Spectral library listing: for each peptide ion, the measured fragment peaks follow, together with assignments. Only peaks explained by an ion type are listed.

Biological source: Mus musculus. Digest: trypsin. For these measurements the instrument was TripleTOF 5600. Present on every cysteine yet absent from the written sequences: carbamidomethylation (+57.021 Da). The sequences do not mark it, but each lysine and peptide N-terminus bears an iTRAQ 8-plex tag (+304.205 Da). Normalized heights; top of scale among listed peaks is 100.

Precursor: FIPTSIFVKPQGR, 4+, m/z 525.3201
175.12; 35 "y(1)"
305.21; 56 "cleaved tag"
424.29; 27 "a(1)"
452.28; 100 "b(1)"
457.25; 50 "y(4)"
565.37; 35 "b(2)"
1135.68; 40 "y(7)"
1436.84; 14 "y(10)"
Posterior probability: 99%

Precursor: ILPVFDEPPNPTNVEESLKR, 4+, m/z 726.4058
169.13; 13 "internal-PV-CO"
175.12; 12 "y(1)"
184.11; 9 "internal-PN-CO"
197.13; 9 "internal-PV"
212.10; 23 "internal-PN"
305.21; 22 "cleaved tag"
309.16; 15 "internal-PPN"
390.30; 16 "a(1)"
392.15; 5 "internal-FDE"
418.29; 96 "b(1)"
503.38; 12 "a(2)"
531.38; 100 "b(2)"
628.43; 10 "b(3)"
690.39; 5 "y(9) 2+"
807.53; 11 "y(4)"
874.57; 7 "b(5)"
936.59; 6 "y(5)"
989.59; 18 "b(6)"
1047.61; 4 "y(6)-H2O"
1065.61; 4 "y(6)"
1118.63; 20 "b(7)"
1164.69; 8 "y(7)"
1278.72; 8 "y(8)"
1458.81; 5 "y(10)-H2O"
1476.83; 38 "y(10)"
1590.88; 8 "y(11)"
1687.92; 17 "y(12)"
1784.98; 35 "y(13)"
Posterior probability: 99%